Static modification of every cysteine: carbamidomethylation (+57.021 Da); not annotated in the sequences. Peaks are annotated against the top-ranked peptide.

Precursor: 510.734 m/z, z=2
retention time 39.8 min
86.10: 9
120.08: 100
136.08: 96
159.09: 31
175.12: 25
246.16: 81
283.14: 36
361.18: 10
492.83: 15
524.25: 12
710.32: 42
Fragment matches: 175.12 = y1, 246.16 = y2, 361.18 = y3, 524.25 = y4, 710.32 = y5, 283.14 = a2, 120.08 = immonium F, 136.08 = immonium Y, 159.09 = immonium W
Suggested sequence: FYWYDAR
Confidence: confident
Other possibilities: -
Mods: none
Chemical formula: C51H61N11O12
Bond coverage: 5 of 6
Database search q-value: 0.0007
Measured neutral mass: 1019.453 Da
Residues the ladder does not order: F1-Y2

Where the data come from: The digest was prepared with trypsin. Fragment ions were generated by HCD.